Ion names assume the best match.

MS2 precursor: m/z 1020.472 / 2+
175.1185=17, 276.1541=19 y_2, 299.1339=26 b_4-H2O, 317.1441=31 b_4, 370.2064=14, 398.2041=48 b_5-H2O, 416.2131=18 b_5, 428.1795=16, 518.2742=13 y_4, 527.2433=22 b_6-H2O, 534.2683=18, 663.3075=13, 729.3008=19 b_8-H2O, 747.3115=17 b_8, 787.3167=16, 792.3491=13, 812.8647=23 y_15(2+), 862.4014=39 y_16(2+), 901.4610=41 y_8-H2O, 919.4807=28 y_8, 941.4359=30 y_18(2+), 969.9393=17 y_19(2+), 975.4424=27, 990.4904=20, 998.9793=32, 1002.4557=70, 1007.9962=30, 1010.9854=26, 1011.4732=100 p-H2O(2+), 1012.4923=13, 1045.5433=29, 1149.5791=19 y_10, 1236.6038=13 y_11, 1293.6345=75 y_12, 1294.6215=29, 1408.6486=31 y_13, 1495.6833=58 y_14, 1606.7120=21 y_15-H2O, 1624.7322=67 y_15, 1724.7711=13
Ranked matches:
1. TGGTVESDGSTESTGRLEEK: firm, 99%
PTMs: none; Molecular formula: C80H134N24O38; Explained intensity: 66%; Bonds covered: 12 of 19; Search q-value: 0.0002; Protein match: Trinucleotide repeat-containing gene 6A protein (TNRC6A, Q8NDV7); Measured neutral mass: 2038.929 Da; Order not shown by the fragments: G3-T4, T11-E12, S13-R16, L17-E18, E19-K20

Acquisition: The study's record names Homo sapiens and Mus musculus. Enzymatic digestion was performed using trypsin. What were the spectra measured on? Q Exactive.